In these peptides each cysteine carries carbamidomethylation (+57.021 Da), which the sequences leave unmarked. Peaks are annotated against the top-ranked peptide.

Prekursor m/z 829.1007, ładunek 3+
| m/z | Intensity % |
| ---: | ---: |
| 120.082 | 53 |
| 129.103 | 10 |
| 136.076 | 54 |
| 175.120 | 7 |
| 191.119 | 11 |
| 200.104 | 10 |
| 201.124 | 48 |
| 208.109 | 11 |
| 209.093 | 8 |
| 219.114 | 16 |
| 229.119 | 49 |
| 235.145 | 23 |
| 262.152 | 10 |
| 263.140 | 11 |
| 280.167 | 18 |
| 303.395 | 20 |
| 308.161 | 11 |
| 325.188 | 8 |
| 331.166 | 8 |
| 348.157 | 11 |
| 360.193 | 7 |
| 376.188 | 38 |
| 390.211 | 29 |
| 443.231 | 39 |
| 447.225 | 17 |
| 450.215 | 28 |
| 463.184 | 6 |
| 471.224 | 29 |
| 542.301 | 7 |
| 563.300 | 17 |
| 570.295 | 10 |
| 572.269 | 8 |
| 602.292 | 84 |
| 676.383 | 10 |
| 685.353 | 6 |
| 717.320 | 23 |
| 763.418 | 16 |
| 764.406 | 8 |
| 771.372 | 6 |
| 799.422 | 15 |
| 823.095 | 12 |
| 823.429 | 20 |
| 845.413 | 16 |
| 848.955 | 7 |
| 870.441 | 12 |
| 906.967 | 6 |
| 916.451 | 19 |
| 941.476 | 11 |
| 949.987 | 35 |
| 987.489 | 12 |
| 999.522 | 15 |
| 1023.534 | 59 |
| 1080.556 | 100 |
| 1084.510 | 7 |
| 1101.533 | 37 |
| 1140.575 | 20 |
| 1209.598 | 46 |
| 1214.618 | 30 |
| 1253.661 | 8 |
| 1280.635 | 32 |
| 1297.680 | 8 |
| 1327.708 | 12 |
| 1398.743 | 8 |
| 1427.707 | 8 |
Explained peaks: 175.120 -> y1 +R, 390.211 -> y4 +SAG, 602.292 -> y6 +PD, 717.320 -> y7 +D, 845.413 -> y8 +K, 916.451 -> y9 +A, 987.489 -> y10 +A, 1101.533 -> y11 +N, 1214.618 -> y12 +I, 1327.708 -> y13 +I, 1398.743 -> y14 +A, 799.422 -> y16++ +AQ, 848.955 -> y17++ +V, 949.987 -> y19++ +SD, 999.522 -> y20++ +V, 325.188 -> b3 +QPV, 450.215 -> y9-NH3++, 1084.510 -> y11-NH3, 208.109 -> b2-H2O, 209.093 -> b2-NH3, 308.161 -> b3-NH3, 471.224 -> b4-NH3, 570.295 -> b5-NH3, 771.372 -> b7-H2O, 870.441 -> b8-H2O, 941.476 -> b9-H2O, 1140.575 -> b11-H2O, 1253.661 -> b12-H2O, 823.095 -> precursor-H2O+++, 823.429 -> precursor-NH3+++, 200.104 -> int. AQ, 235.145 -> int. VY-CO, 263.140 -> int. VY, 360.193 -> int. PVY, 136.076 -> Y immonium
Sequences that fit:
1. QPVYVSDVAQAIINAAKDPDSAGR | near certain, 99%
Elemental formula: C107H173N31O37
Theoretical neutral mass: 2484.2609 Da
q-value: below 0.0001
Observed mass: 2484.280 Da
Stretches of unproven order: Q1-V3, S6-D7, A9-Q10, P19-D20, S21-G23

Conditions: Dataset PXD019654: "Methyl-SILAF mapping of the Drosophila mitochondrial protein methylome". Sample: Drosophila melanogaster. Proteolysis was carried out with trypsin. Ion dissociation was performed by HCD.